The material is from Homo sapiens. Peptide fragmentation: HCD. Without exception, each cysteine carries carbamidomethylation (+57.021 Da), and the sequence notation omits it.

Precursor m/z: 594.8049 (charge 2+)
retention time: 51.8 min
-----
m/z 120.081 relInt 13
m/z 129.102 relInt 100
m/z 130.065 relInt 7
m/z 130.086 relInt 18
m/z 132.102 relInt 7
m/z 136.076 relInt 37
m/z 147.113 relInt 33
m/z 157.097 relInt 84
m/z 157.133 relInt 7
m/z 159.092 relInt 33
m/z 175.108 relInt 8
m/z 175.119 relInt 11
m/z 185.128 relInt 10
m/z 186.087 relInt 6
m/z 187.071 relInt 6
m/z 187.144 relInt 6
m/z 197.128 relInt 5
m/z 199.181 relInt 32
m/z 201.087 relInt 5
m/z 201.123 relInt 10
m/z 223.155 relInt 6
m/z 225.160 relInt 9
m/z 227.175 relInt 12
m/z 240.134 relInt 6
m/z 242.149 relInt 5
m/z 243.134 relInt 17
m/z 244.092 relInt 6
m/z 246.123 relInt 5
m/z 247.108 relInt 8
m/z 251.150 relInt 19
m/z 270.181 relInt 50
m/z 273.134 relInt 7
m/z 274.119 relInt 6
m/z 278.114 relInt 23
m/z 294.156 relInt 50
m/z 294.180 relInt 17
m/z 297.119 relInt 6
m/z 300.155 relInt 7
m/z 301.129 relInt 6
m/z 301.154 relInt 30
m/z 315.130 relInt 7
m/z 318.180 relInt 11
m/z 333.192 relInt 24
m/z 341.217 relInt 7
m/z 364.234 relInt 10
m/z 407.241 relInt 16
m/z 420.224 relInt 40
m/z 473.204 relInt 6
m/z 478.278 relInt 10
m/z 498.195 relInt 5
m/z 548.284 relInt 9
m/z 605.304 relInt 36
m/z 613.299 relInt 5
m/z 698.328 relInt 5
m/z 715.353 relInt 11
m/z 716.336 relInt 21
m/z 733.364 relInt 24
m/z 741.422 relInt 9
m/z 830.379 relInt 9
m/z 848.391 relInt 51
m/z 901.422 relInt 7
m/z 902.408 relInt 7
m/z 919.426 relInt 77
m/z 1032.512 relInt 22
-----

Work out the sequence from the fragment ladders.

The neutral mass of the precursor (m/z 594.8049, 2+) is 1187.595 Da.

y ladder from the C-terminus, baseline water + proton = 19.018:
y1 147.113: +128.095 = K
y2 333.192: +186.079 = W
y3 420.224: +87.032 = S
y4 548.284: +128.060 = Q
y5 605.304: +57.020 = G
y6 733.364: +128.060 = Q
y7 848.391: +115.027 = D
y8 919.426: +71.035 = A
y9 1032.512: +113.086 = L/I
MH+ minus the last y ion: 156.09 = a mass that would fit R, or G + V

b ions read from the N-terminal end; the starting point is a proton (1.007):
b ion 157.097: +156.090 = a mass that would fit R, or G + V
b ion 270.181: +113.084 = L/I
b ion 341.217: +71.036 = A

These singly charged ions give only part of the sequence: {156.090}LADQGQSWK. L stands for leucine or isoleucine, which have the same mass.

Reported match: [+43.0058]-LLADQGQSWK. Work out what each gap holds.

156.090 = [+43.0058]-L (calculated 156.090)
The whole peptide comes to 1187.593 Da, against 1187.595 measured.

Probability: 99%
Annotated peaks: 147.113 -> y1+ | 333.192 -> y2+ | 420.224 -> y3+ | 548.284 -> y4+ | 605.304 -> y5+ | 733.364 -> y6+ | 848.391 -> y7+ | 919.426 -> y8+ | 1032.512 -> y9+ | 157.097 -> b1+ | 270.181 -> b2+ | 341.217 -> b3+ | 130.086 -> y1-NH3+ | 715.353 -> y6-H2O+ | 716.336 -> y6-NH3+ | 830.379 -> y7-H2O+ | 901.422 -> y8-H2O+ | 902.408 -> y8-NH3+ | 129.102 -> a1+ | 157.133 -> internal-LA-CO | 185.128 -> internal-LA | 186.087 -> internal-QG | 187.071 -> internal-AD | 244.092 -> internal-DQ | 246.123 -> internal-SW-CO | 274.119 -> internal-SW | 300.155 -> internal-LAD | 315.130 -> internal-ADQ | 159.092 -> W immonium